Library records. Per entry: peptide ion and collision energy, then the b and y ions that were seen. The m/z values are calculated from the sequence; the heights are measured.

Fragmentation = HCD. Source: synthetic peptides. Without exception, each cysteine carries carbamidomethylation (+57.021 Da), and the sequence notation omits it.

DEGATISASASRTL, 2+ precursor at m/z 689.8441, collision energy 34
233.15 [2] [y2] 245.08 [26] [b2] 302.10 [46] [b3]
373.14 [11] [b4] 389.25 [2] [y3] 474.18 [8] [b5]
476.28 [7] [y4] 547.32 [10] [y5] 634.35 [26] [y6]
705.39 [28] [y7] 792.42 [100] [y8] 905.51 [33] [y9]
1006.55 [35] [y10] 1077.59 [4] [y11] 1134.61 [10] [y12]
1146.54 [1] [b12]

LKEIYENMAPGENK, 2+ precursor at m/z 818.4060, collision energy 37
147.11 [4] [y1] 242.19 [17] [b2] 261.16 [18] [y2]
371.23 [30] [b3] 390.20 [2] [y3] 447.22 [7] [y4]
484.31 [4] [b4] 544.27 [100] [y5] 615.31 [17] [y6]
746.35 [4] [y7] 860.39 [6] [y8] 989.44 [5] [y9]
1092.54 [2] [b9] 1152.50 [10] [y10] 1265.58 [4] [y11]
1394.63 [3] [y12]

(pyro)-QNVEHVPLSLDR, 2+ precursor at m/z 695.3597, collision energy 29
175.12 [10] [y1] 290.15 [1] [y2] 325.15 [4] [b3]
403.23 [1] [y3] 468.77 [7] [y8^2] 490.26 [4] [y4]
533.29 [2] [y9^2] 591.25 [47] [b5] 603.35 [2] [y5]
690.32 [35] [b6] 700.40 [100] [y6] 799.47 [17] [y7]
900.46 [2] [b8] 936.53 [7] [y8] 1065.57 [1] [y9]
1215.60 [2] [b11]

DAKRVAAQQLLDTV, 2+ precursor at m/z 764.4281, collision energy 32
118.09 [5] [y1] 187.07 [6] [b2] 219.13 [52] [y2]
334.16 [8] [y3] 420.74 [14] [b8^2] 447.24 [5] [y4]
471.27 [22] [b4] 484.77 [85] [b9^2] 541.31 [100] [b10^2]
560.33 [2] [y5] 570.34 [13] [b5] 597.85 [38] [b11^2]
641.37 [33] [b6] 655.36 [92] [b12^2] 671.40 [4] [y12^2]
688.39 [4] [y6] 705.89 [16] [b13^2] 712.41 [29] [b7]
840.47 [48] [b8] 968.53 [47] [b9] 1081.61 [51] [b10]
1194.70 [26] [b11] 1213.69 [5] [y11] 1309.72 [27] [b12]

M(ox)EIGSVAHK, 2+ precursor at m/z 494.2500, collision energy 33
147.11 [14] [y1] 277.09 [46] [b2] 284.17 [29] [y2]
355.21 [18] [y3] 356.21 [7] [y7^2] 390.17 [34] [b3]
541.31 [12] [y5] 598.33 [100] [y6] 711.41 [60] [y7]
840.46 [14] [y8]

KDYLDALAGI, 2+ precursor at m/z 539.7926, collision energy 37
132.10 [80] [y1] 189.12 [100] [y2] 244.13 [23] [b2]
260.16 [14] [y3] 407.19 [11] [b3] 520.28 [15] [b4]
635.30 [26] [b5] 706.34 [70] [b6] 819.42 [30] [b7]
890.46 [6] [b8] 947.48 [3] [b9]

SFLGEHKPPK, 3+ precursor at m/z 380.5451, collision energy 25
147.11 [6] [y1] 171.11 [3] [y3^2] 235.11 [18] [b2]
244.17 [5] [y2] 303.69 [7] [y5^2] 341.22 [22] [y3]
348.19 [5] [b3] 368.21 [2] [y6^2] 396.72 [37] [y7^2]
405.21 [2] [b4] 453.26 [100] [y8^2] 469.31 [5] [y4]
526.80 [14] [y9^2] 606.37 [3] [y5] 735.41 [1] [y6]
792.44 [7] [y7]

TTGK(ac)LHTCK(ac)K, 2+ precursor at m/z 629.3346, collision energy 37
147.11 [53] [y1] 203.10 [33] [b2] 272.16 [3] [b5^2]
317.22 [40] [y2] 358.18 [7] [y5^2] 414.72 [6] [y6^2]
430.23 [22] [b4] 477.25 [48] [y3] 499.78 [13] [y7^2]
528.29 [52] [y8^2] 543.31 [3] [b5] 578.30 [64] [y4]
578.81 [36] [y9^2] 680.37 [14] [b6] 715.36 [100] [y5]
781.42 [6] [b7] 828.44 [61] [y6] 941.45 [6] [b8]
1055.57 [56] [y8] 1111.56 [3] [b9] 1156.61 [5] [y9]

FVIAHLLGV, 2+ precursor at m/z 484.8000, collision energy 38
118.09 [56] [y1] 175.11 [73] [y2] 247.14 [100] [b2]
284.67 [9] [b5^2] 288.19 [7] [y3] 360.23 [23] [b3]
401.28 [5] [y4] 431.27 [18] [b4] 538.33 [54] [y5]
568.32 [66] [b5] 609.37 [27] [y6] 681.41 [36] [b6]
722.46 [31] [y7] 821.52 [8] [y8]

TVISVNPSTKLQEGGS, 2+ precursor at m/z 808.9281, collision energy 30
106.05 [3] [y1] 163.07 [6] [y2] 201.12 [92] [b2]
314.21 [25] [b3] 401.24 [20] [b4] 502.26 [13] [y10^2]
559.28 [10] [y11^2] 614.35 [8] [b6] 718.37 [14] [y7]
819.42 [11] [y8] 899.48 [7] [b9] 906.45 [10] [y9]
1003.51 [100] [y10] 1117.55 [51] [y11] 1140.66 [5] [b11]
1216.62 [11] [y12] 1268.72 [12] [b12] 1303.65 [24] [y13]
1416.73 [8] [y14]

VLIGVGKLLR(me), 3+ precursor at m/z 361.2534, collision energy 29
189.13 [16] [y1] 213.16 [16] [b2] 272.20 [4] [y4^2]
300.71 [29] [y5^2] 302.22 [12] [y2] 350.25 [23] [y6^2]
378.76 [100] [y7^2] 383.27 [1] [b4] 415.30 [35] [y3]
435.30 [59] [y8^2] 491.84 [12] [y9^2] 543.40 [12] [y4]
600.42 [91] [y5] 699.49 [14] [y6] 756.51 [81] [y7]
869.59 [3] [y8]